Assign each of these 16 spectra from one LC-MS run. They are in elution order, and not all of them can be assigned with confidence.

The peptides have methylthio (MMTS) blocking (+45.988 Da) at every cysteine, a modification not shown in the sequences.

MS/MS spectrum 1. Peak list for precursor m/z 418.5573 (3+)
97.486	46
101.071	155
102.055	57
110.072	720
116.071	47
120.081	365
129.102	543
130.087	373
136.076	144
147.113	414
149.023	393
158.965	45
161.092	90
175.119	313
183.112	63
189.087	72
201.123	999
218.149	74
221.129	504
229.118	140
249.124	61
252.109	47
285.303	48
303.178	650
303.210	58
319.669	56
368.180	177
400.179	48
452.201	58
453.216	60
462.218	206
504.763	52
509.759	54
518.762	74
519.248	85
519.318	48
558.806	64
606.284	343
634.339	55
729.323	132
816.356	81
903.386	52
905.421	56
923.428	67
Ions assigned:
| m/z | ion |
|---|---|
| 147.11 | y1 +K |
| 218.15 | y2 +A |
| 519.32 | y5 +STL |
| 634.34 | y6 +N(+0.98) |
| 558.81 | y10^2 |
| 368.18 | b6^2 |
| 923.43 | b8 +ST |
| 462.22 | b8^2 |
| 518.76 | b9^2 +L |
| 129.10 | y1-H2O |
| 130.09 | y1-NH3 |
| 201.12 | y2-NH3 |
| 905.42 | b8-H2O |
| 453.22 | b8-H2O^2 |
| 509.76 | b9-H2O^2 |
| 161.09 | internal ST-CO |
| 189.09 | internal ST |
| 101.07 | immonium Q |
| 110.07 | immonium H |
Possible identities:
1) HTRPQN(+0.98)STLAK	high
Formula: C52H88N18O18 | Error: -1.9 ppm

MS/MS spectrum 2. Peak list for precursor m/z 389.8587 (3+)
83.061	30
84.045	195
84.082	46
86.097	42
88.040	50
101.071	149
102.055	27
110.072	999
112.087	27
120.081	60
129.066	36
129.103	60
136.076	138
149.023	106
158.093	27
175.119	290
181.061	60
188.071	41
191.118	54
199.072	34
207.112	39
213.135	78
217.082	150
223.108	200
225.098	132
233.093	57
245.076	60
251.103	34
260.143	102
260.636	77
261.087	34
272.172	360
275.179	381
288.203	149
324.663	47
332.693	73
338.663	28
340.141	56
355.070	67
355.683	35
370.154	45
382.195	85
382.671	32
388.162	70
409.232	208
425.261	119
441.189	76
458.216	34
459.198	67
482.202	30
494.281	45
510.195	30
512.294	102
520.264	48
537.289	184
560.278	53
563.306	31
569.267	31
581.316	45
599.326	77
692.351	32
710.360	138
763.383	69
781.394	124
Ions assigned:
| m/z | ion |
|---|---|
| 175.12 | y1 +R |
| 288.20 | y2 +I |
| 425.26 | y3 +H |
| 213.14 | y3^2 |
| 512.29 | y4 +S |
| 581.32 | y5 +S(-18.01) |
| 225.10 | b2 +HS |
| 388.16 | b3 +Y |
| 459.20 | b4 +A |
| 158.09 | y1-NH3 |
| 494.28 | y4-H2O |
| 563.31 | y5-H2O |
| 692.35 | y6-NH3 |
| 763.38 | y7-NH3 |
| 382.20 | y7-NH3^2 |
| 370.15 | b3-H2O |
| 441.19 | b4-H2O |
| 223.11 | internal SY-CO |
| 233.09 | internal SY-H2O |
| 251.10 | internal SY |
| 84.05 | immonium Q-NH3 |
| 86.10 | immonium L/I |
| 101.07 | immonium Q |
| 110.07 | immonium H |
| 112.09 | immonium R-NH3 |
| 136.08 | immonium Y |
Possible identities:
1) HSYAQS(-18.01)SHIR	medium
2) HSYAQSS(-18.01)HIR	very low

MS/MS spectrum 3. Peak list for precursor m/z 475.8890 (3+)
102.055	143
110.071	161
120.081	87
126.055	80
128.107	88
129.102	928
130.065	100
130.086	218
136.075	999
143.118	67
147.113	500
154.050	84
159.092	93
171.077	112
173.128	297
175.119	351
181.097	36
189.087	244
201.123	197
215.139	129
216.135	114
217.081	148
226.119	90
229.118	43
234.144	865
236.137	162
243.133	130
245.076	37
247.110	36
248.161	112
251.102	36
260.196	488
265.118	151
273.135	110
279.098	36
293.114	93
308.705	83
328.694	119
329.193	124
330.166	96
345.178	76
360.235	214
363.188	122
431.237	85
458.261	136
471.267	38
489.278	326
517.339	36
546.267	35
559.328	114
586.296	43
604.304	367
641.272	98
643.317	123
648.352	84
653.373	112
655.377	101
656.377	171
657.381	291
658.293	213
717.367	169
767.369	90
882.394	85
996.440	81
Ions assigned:
| m/z | ion |
|---|---|
| 175.12 | y1 +R |
| 360.24 | y3 +GK |
| 489.28 | y4 +E |
| 604.30 | y5 +D |
| 767.37 | y6 +Y |
| 882.39 | y7 +D |
| 996.44 | y8 +N |
| 658.29 | b5 |
| 471.27 | y4-H2O |
| 236.14 | y4-H2O^2 |
| 586.30 | y5-H2O |
| 226.12 | b2-NH3 |
| 641.27 | b5-NH3 |
| 102.06 | immonium E |
| 136.08 | immonium Y |
| 159.09 | immonium W |
Possible identities:
1) KNWNDYDEGKR picked at isotope +1	high
Formula: C61H89N19O21

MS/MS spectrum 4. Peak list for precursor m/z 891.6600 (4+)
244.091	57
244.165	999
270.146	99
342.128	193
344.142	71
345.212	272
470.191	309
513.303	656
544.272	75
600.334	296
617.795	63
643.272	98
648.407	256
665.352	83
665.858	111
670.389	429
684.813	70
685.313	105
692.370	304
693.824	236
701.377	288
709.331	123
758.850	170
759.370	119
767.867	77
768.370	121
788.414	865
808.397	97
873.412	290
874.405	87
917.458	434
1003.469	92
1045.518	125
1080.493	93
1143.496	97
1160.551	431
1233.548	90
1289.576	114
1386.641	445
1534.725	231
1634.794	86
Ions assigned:
| m/z | ion |
|---|---|
| 244.17 | y2 +PK |
| 345.21 | y3 +T |
| 513.30 | y5 +PA |
| 600.33 | y6 +S |
| 701.38 | y7 +T |
| 788.41 | y8 +S |
| 917.46 | y9 +E |
| 1045.52 | y10 +Q |
| 1160.55 | y11 +D |
| 1289.58 | y12 +E |
| 1386.64 | y13 +P |
| 693.82 | y13^2 |
| 544.27 | b5 |
| 1003.47 | b9 |
| 1233.55 | b11 +TE |
| 1534.73 | b14 +TTV |
| 767.87 | b14^2 |
| 684.81 | y13-H2O^2 |
| 685.31 | y13-NH3^2 |
| 709.33 | b13-H2O^2 |
| 808.40 | b15-H2O^2 |
| 873.41 | b16-NH3^2 |
| 1080.49 | b20-NH3^2 |
| 244.09 | internal DQ |
| 270.15 | internal PAT |
| 342.13 | internal PED |
| 344.14 | internal VED |
| 470.19 | internal PEDQ |
| 768.37 | b14^2 isotope |
Possible identities:
1) SKEQAKDTDTETTVVEDANNPEDQESTSPATPK picked at isotope +1	fairly high
Formula: C144H232N40O65

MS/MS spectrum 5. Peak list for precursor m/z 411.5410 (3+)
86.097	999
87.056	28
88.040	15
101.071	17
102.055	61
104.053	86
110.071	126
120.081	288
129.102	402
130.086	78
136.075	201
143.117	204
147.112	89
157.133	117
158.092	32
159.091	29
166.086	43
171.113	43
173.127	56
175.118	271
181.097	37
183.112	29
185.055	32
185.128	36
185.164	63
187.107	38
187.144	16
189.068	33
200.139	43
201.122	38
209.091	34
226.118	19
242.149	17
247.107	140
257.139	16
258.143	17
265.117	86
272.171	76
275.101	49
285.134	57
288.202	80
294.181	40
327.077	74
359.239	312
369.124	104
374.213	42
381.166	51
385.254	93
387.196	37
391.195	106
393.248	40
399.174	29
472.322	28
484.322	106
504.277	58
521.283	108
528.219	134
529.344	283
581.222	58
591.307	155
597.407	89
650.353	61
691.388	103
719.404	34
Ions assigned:
| m/z | ion |
|---|---|
| 175.12 | y1 +R |
| 391.20 | y3 +TD |
| 504.28 | y4 +L |
| 591.31 | y5 +S |
| 285.13 | b2 +HF |
| 399.17 | b3 +N |
| 528.22 | b4 +E |
| 158.09 | y1-NH3 |
| 381.17 | b3-H2O |
| 257.14 | a2 |
| 86.10 | immonium L/I |
| 87.06 | immonium N |
| 88.04 | immonium D |
| 102.06 | immonium E |
| 110.07 | immonium H |
| 120.08 | immonium F |
Possible identities:
1) HFNELSLTDR picked at isotope +1	high
Formula: C53H82N16O18

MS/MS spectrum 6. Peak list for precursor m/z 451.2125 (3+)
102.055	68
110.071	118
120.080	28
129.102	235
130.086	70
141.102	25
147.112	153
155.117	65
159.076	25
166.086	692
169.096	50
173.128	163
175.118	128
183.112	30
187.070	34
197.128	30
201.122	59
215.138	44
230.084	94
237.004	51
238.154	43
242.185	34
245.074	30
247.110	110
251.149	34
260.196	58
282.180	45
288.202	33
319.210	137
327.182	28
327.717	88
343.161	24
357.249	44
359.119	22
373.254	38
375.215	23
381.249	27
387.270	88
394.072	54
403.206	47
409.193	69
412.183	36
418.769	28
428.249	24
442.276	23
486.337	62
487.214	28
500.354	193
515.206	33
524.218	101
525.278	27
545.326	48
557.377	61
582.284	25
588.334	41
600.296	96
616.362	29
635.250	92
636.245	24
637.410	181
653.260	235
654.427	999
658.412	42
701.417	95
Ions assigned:
| m/z | ion |
|---|---|
| 147.11 | y1 +K |
| 260.20 | y2 +L |
| 409.19 | y3 +C |
| 524.22 | y4 +D |
| 653.26 | y5 +E |
| 242.19 | b2 +LK |
| 428.25 | b4 +GE |
| 600.30 | b6 +N(+0.98)G |
| 129.10 | y1-H2O |
| 130.09 | y1-NH3 |
| 635.25 | y5-H2O |
| 282.18 | b3-NH3 |
| 141.10 | b3-H2O^2 |
| 582.28 | b6-H2O |
| 102.06 | immonium E |
Possible identities:
1) LKGEN(+0.98)GVEDCLK	fairly high
Formula: C55H94N14O21S2 | Error: -0.2 ppm

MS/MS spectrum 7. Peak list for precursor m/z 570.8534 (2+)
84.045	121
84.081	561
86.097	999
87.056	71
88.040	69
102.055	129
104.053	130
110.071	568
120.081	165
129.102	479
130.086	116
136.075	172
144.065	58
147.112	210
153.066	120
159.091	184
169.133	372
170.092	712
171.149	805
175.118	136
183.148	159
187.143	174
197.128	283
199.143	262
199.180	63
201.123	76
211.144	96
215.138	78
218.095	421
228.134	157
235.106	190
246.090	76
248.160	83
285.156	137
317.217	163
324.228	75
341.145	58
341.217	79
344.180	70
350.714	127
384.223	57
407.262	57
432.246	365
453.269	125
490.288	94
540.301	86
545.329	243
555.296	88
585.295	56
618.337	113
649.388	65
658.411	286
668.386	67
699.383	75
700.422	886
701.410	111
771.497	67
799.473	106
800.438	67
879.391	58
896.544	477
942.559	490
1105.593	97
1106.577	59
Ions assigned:
| m/z | ion |
|---|---|
| 147.11 | y1 +K |
| 317.22 | y3 +GI |
| 432.25 | y4 +N(+0.98) |
| 545.33 | y5 +L |
| 658.41 | y6 +I |
| 771.50 | y7 +I |
| 942.56 | y9 +GN |
| 199.14 | b2 +VV |
| 129.10 | y1-H2O |
| 130.09 | y1-NH3 |
| 171.15 | a2 |
| 285.16 | internal GNI |
| 341.22 | internal NII |
| 384.22 | internal VGNI |
| 84.08 | immonium K-NH3 |
| 86.10 | immonium L/I |
| 87.06 | immonium N |
Possible identities:
1) VVGNIILN(+0.98)GIK	high
Formula: C52H93N13O15 | Error: +0.7 ppm

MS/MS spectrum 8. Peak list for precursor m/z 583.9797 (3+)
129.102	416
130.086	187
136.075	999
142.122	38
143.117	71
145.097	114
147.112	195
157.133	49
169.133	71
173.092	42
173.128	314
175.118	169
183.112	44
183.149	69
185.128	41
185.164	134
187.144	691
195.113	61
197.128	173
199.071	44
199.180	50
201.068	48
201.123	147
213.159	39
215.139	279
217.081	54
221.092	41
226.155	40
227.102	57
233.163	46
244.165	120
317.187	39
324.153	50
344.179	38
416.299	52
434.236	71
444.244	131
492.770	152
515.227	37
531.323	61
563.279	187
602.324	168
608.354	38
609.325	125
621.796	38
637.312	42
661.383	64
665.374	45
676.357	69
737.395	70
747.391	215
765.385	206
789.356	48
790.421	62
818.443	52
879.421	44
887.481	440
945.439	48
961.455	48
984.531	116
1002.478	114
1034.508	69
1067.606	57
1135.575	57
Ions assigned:
| m/z | ion |
|---|---|
| 147.11 | y1 +K |
| 661.38 | y6 |
| 790.42 | y7 +E |
| 887.48 | y8 +P |
| 444.24 | y8^2 |
| 984.53 | y9 +P |
| 492.77 | y9^2 |
| 602.32 | b5 |
| 765.39 | b6 +Y |
| 129.10 | y1-H2O |
| 130.09 | y1-NH3 |
| 747.39 | b6-H2O |
| 737.40 | a6 |
| 324.15 | internal PPE |
| 136.08 | immonium Y |
Possible identities:
1) KSWSIYPPEVQSSLK picked at isotope +1	fairly high
Formula: C81H125N19O24

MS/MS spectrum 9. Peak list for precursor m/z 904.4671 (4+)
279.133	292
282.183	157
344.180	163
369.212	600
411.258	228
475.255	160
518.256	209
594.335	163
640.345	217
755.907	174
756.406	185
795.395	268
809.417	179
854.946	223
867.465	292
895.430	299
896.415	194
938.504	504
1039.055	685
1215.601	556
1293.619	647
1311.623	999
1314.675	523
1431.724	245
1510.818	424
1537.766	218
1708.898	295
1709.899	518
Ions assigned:
| m/z | ion |
|---|---|
| 640.35 | y6 |
| 867.47 | y8 +NI |
| 938.50 | y9 +A |
| 1215.60 | y11 +NY |
| 1314.68 | y12 +V |
| 1510.82 | y14 +PV |
| 755.91 | y14^2 |
| 1708.90 | y16 +PT |
| 854.95 | y16^2 |
| 1039.06 | y20^2 |
| 1311.62 | b13 |
| 1537.77 | b30^2 |
| 1293.62 | b13-H2O |
| 282.18 | internal PLA |
| 369.21 | internal PLAS |
| 756.41 | y14^2 isotope |
| 1709.90 | y16 isotope |
Possible identities:
1) NSPAFPTHSASITPQPLASPTPVVNYANITSAHPK picked at isotope +2	fairly high
Formula: C162H250N44O50

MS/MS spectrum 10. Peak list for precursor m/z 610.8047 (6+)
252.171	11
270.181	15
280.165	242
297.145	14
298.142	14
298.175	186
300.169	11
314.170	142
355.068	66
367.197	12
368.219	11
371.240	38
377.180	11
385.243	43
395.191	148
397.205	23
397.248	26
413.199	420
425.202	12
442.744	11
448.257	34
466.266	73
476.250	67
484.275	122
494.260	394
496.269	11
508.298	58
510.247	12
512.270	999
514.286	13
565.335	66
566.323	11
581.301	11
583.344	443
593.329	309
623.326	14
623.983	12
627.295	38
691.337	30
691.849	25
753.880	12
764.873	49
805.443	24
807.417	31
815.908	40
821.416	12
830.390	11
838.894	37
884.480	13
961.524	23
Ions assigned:
| m/z | ion |
|---|---|
| 371.24 | y3 +PVR |
| 508.30 | y4 +H |
| 623.33 | y5 +D |
| 627.30 | y10^2 |
| 691.34 | y11^2 +K |
| 764.87 | y12^2 +F |
| 510.25 | y12^3 |
| 821.42 | y13^2 +I |
| 623.98 | y15^3 +EV |
| 300.17 | b2 +IW |
| 807.42 | b6 |
| 838.89 | b14^2 |
| 830.39 | b14-NH3^2 |
Possible identities:
1) IWEHLQPHFTTNDGLEVIFKDEEEKDHPVR picked at isotope +1	fairly high
Formula: C165H244N44O51

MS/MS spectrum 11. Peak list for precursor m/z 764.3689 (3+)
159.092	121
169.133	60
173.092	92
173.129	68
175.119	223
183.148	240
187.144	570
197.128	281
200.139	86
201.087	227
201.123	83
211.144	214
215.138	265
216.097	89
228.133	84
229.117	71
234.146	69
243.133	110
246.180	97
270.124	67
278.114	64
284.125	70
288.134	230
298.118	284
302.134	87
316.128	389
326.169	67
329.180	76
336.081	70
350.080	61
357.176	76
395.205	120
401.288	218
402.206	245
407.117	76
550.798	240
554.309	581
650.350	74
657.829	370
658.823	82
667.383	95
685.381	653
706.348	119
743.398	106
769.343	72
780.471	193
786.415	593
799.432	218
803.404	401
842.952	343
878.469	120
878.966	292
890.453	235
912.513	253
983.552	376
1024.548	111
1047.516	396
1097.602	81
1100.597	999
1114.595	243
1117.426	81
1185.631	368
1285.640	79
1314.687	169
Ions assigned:
| m/z | ion |
|---|---|
| 175.12 | y1 +R |
| 401.29 | y3 +II |
| 685.38 | y13^2 |
| 786.42 | y15^2 +SN(+0.98) |
| 842.95 | y16^2 +I |
| 878.47 | y17^2 +A |
| 201.09 | b2 +EA |
| 350.08 | b3 +C |
| 173.09 | a2 |
| 228.13 | internal GGL |
| 326.17 | internal PDI |
| 159.09 | immonium W |
Possible identities:
1) EACWAISN(+0.98)ASSGGLQRPDIIR	fairly high
Formula: C96H155N29O32S2 | Error: +0.6 ppm

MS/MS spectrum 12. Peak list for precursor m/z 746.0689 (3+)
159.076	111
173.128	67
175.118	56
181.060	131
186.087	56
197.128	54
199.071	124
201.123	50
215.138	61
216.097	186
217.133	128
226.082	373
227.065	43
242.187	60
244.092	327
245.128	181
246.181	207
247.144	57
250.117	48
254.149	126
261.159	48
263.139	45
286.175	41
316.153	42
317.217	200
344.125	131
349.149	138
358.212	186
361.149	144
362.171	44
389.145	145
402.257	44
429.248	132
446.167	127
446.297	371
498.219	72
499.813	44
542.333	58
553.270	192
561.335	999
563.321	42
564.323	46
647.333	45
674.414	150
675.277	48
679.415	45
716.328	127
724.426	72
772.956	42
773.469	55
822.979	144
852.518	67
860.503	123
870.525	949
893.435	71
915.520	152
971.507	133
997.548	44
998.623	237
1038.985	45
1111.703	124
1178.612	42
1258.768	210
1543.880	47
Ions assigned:
| m/z | ion |
|---|---|
| 246.18 | y2 +VK |
| 446.30 | y4 +SI |
| 674.41 | y6 +IN(+0.98) |
| 773.47 | y7 +V |
| 870.53 | y8 +P |
| 998.62 | y9 +K |
| 499.81 | y9^2 |
| 1111.70 | y10 +L |
| 1258.77 | y11 +F |
| 679.42 | y12^2 +V |
| 1543.88 | y14 +AD |
| 822.98 | y15^2 +T |
| 915.52 | y17^2 +GQ |
| 244.09 | b2 +EN |
| 215.14 | y4-NH3^2 |
| 852.52 | y8-H2O |
| 226.08 | b2-H2O |
| 227.07 | b2-NH3 |
| 389.15 | b3-H2O |
| 446.17 | b4-H2O |
| 675.28 | b6-H2O |
| 216.10 | a2 |
| 173.13 | internal SI-CO |
| 186.09 | internal GQ |
| 197.13 | internal PV |
| 201.12 | internal SI |
| 242.19 | internal LK |
| 247.14 | internal VF |
| 261.16 | internal FL |
| 349.15 | internal YGQ |
| 362.17 | internal DVF |
Possible identities:
1) ENYGQTADVFLKPVIN(+0.98)SIVK	high
Formula: C102H162N24O32 | Error: +2.8 ppm

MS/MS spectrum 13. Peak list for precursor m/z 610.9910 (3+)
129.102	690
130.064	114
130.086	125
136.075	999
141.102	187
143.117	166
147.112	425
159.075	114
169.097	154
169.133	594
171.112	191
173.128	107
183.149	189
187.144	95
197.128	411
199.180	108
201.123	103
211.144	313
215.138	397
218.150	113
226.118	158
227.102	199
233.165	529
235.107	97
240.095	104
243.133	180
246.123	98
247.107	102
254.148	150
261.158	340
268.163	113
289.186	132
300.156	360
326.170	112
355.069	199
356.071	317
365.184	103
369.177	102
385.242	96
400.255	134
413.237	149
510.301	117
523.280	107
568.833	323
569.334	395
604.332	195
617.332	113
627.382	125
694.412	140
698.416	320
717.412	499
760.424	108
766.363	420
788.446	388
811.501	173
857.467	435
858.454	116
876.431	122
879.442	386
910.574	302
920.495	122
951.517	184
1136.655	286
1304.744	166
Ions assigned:
| m/z | ion |
|---|---|
| 147.11 | y1 +K |
| 218.15 | y2 +A |
| 289.19 | y3 +A |
| 604.33 | y6 +DSI |
| 717.41 | y7 +L |
| 788.45 | y8 +A |
| 951.52 | y9 +Y |
| 159.08 | b2 +SA |
| 766.36 | b7 |
| 879.44 | b8 +L |
| 129.10 | y1-H2O |
| 130.09 | y1-NH3 |
| 201.12 | y2-NH3 |
| 385.24 | y4-NH3 |
| 254.15 | b3-H2O |
| 300.16 | internal ALD |
| 136.08 | immonium Y |
Possible identities:
1) SAIHNWGLYALDSIAAK picked at isotope +1	high
Formula: C84H128N22O24

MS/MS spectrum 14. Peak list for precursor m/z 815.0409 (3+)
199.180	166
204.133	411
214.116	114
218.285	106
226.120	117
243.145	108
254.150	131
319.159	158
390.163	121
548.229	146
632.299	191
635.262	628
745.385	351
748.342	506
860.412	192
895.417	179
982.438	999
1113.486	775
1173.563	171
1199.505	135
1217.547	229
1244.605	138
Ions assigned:
| m/z | ion |
|---|---|
| 204.13 | y2 +GK |
| 319.16 | y3 +N(+0.98) |
| 548.23 | y5 +ND |
| 635.26 | y6 +S |
| 748.34 | y7 +L |
| 895.42 | y8 +F |
| 982.44 | y9 +S |
| 1113.49 | y10 +M |
| 243.15 | b2 +KN |
| 632.30 | b5 +PEY |
| 745.39 | b6 +L |
| 860.41 | b7 +D |
| 1217.55 | b10 +ENN |
| 226.12 | b2-NH3 |
| 390.16 | internal PEY |
Possible identities:
1) KNPEYLDENNLMSFLSNDN(+0.98)GK	high
Formula: C104H159N27O39S | Error: -0.0 ppm

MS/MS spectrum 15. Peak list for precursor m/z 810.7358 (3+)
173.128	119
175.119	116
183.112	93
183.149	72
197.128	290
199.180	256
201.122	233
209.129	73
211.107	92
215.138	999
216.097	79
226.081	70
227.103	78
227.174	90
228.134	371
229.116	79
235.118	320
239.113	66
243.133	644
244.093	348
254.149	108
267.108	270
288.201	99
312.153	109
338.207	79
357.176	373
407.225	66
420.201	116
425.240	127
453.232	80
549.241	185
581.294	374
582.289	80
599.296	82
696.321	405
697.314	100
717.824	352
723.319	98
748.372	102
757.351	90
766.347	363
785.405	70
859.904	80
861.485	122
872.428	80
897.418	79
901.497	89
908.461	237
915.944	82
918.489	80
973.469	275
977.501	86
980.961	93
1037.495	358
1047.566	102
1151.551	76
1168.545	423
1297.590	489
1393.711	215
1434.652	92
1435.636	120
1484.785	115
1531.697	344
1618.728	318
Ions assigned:
| m/z | ion |
|---|---|
| 175.12 | y1 +R |
| 420.20 | y3 +NM |
| 549.24 | y4 +E |
| 908.46 | y7 +VIF |
| 1037.50 | y8 +E |
| 1168.55 | y9 +M |
| 1297.59 | y10 +E |
| 1434.65 | y11 +H |
| 717.82 | y11^2 |
| 1531.70 | y12 +P |
| 766.35 | y12^2 |
| 1618.73 | y13 +S |
| 915.94 | y15^2 +IV |
| 243.13 | b2 +EL |
| 599.30 | b5 +LNE |
| 757.35 | y12-H2O^2 |
| 338.21 | b3-H2O |
| 453.23 | b4-NH3 |
| 581.29 | b5-H2O |
| 215.14 | a2 |
| 199.18 | internal LL-CO |
| 201.12 | internal EV-CO |
| 211.11 | internal EV-H2O |
| 216.10 | internal NE-CO |
| 226.08 | internal NE-H2O |
| 227.17 | internal LL |
| 228.13 | internal LN |
| 229.12 | internal EV |
| 235.12 | internal PH |
| 239.11 | internal HE-CO |
| 244.09 | internal NE |
| 267.11 | internal HE |
| 357.18 | internal LNE |
Possible identities:
1) ELLNEIVSPHEMEVIFENMR picked at isotope +1	high
Formula: C106H169N27O34S2

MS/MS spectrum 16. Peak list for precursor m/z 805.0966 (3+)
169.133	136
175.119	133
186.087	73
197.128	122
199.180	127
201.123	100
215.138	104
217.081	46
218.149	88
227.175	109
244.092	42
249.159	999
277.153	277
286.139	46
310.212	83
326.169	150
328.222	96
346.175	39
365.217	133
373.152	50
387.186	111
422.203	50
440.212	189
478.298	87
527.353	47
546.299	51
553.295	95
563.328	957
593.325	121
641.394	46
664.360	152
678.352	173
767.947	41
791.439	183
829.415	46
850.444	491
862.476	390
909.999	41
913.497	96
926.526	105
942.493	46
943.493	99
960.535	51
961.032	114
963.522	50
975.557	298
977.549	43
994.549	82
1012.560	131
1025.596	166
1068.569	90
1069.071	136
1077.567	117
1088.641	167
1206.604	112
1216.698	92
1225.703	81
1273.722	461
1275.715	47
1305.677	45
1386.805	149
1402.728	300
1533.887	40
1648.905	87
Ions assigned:
| m/z | ion |
|---|---|
| 175.12 | y1 +R |
| 563.33 | y4 +PYK |
| 678.35 | y5 +D |
| 791.44 | y6 +L |
| 862.48 | y7 +A |
| 975.56 | y8 +L |
| 1088.64 | y9 +L |
| 1216.70 | y10 +Q |
| 1273.72 | y11 +G |
| 1386.81 | y12 +L |
| 1533.89 | y13 +F |
| 1648.91 | y14 +D |
| 910.00 | y16^2 +GL |
| 960.54 | y17^2 +T |
| 1068.57 | y19^2 +SE |
| 277.15 | b2 +YL |
| 546.30 | y4-NH3 |
| 346.18 | b3-H2O |
| 249.16 | a2 |
| 186.09 | internal GQ |
| 199.18 | internal LL-CO |
| 201.12 | internal LS |
| 217.08 | internal SE |
| 227.18 | internal LL |
| 286.14 | internal GLD |
| 326.17 | internal LDP |
| 387.19 | internal TGLD |
| 961.03 | y17^2 isotope |
| 1069.07 | y19^2 isotope |
Possible identities:
1) YLSETGLDFLGQLLALDPYKR picked at isotope +1	high
Formula: C112H174N26O33

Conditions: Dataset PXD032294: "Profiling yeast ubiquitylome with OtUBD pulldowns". Sample source (organism): Saccharomyces cerevisiae. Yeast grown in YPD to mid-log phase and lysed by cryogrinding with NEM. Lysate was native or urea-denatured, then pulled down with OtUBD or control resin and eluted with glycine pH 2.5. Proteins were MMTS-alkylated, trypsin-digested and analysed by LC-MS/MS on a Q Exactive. Sample details: material: whole cell lysate, affinity pulldown eluate; medium: YPD; time: mid-exponential phase. Peptides were generated by digestion with trypsin. Spectra from Q Exactive.